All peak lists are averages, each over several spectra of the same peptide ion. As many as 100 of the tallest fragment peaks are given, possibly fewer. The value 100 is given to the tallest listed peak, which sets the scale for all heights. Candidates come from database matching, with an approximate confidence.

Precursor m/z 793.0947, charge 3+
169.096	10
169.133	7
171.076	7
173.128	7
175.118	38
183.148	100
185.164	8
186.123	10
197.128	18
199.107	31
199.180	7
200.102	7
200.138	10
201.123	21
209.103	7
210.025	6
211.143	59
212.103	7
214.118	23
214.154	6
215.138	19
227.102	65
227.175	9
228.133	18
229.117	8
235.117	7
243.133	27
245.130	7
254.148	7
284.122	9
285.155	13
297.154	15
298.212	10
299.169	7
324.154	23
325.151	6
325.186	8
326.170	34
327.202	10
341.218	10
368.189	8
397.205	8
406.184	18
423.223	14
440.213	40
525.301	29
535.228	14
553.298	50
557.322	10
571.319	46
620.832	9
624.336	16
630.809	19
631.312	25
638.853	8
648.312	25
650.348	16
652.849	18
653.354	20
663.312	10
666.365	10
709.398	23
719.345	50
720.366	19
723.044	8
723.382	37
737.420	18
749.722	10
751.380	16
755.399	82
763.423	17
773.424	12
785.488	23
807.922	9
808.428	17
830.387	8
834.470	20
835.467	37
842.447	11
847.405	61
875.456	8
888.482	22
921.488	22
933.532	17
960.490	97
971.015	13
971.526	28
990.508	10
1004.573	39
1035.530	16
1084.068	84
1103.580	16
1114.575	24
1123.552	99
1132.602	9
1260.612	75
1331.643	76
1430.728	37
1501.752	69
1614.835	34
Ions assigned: y1 +R = 175.118, y3 +CQ = 406.184, y4 +E = 535.228, y5 +L = 648.312, y6 +A = 719.345, y7 +Q = 847.405, y8 +L = 960.490, y9 +Y = 1123.552, y10 +H = 1260.612, y10²⁺ = 630.809, y11 +A = 1331.643, y12 +V = 1430.728, y13 +A = 1501.752, y13²⁺ = 751.380, y14 +I = 1614.835, y14²⁺ = 807.922, y16²⁺ +NL = 921.488, y17²⁺ +V = 971.015, y18²⁺ +E = 1035.530, y19²⁺ +P = 1084.068, y19³⁺ = 723.044, y20²⁺ +P = 1132.602, y20³⁺ = 755.399, b2 +LP = 211.143, b6 = 650.348, b13²⁺ = 709.398, y7-NH3 = 830.387, a2 = 183.148, internal VN-CO = 186.123, internal PE-CO = 199.107, internal LI-CO = 199.180, internal QA = 200.102, internal NL-CO = 200.138, internal EV-CO = 201.123, internal AH = 209.103, internal VN = 214.118, internal LE-CO = 215.138, internal PE = 227.102, internal LI = 227.175, internal NL = 228.133, internal EV = 229.117, internal LE = 243.133, internal LIA = 298.212, internal PPE = 324.154, internal PEV = 326.170, internal VNL = 327.202, internal NLI = 341.218, internal PPEV = 423.223, internal PEVN = 440.213, internal PEVNL = 553.298, y10²⁺ isotope = 631.312, y14²⁺ isotope = 808.428, y17²⁺ isotope = 971.526
Proposed sequence: LPPEVNLIAVAHYLQALECQR (confident)
Formula: C107H173N29O30S
Calculated monoisotopic mass: 2376.2624 Da
From protein: Hydrogenase-2 large chain (hybC, P0ACE0)
Position in protein: 179-199
Species: Escherichia coli
Residues the ladder does not order: C19-Q20

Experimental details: Material from Escherichia coli was analysed. The technique used to fragment the peptides was HCD.